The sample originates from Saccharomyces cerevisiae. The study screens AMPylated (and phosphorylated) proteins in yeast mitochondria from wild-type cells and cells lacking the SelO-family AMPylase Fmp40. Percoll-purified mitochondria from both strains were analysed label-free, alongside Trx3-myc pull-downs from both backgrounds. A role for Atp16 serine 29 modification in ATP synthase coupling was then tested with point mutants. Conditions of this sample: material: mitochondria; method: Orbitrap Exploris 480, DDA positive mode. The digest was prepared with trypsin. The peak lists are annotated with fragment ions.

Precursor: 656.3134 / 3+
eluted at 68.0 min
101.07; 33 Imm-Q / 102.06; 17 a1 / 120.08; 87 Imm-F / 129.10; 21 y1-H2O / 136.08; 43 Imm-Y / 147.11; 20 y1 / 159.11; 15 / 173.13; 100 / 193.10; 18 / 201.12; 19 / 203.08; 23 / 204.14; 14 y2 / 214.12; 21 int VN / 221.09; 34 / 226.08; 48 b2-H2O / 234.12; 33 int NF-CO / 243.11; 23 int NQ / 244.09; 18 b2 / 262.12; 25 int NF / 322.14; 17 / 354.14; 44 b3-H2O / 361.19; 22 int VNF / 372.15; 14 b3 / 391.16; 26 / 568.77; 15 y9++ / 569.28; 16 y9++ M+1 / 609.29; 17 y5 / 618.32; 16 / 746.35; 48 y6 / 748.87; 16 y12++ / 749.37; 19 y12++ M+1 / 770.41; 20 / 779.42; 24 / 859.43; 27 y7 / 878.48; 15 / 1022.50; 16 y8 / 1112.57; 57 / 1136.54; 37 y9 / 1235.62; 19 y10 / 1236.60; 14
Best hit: ENQVNFVNYIHEEFGK [confident, 99%]
Formula: C89H127N23O28; Calculated mass: 1965.9221 Da; Precursor mass error: -1.9 ppm; Share of listed intensity explained: 64%; Bond coverage: 11 of 15; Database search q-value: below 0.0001; From protein: Succinate dehydrogenase assembly factor 1, mitochondrial (SDH6, Q3E785); Location: 29-44; Observed mass: 1965.918 Da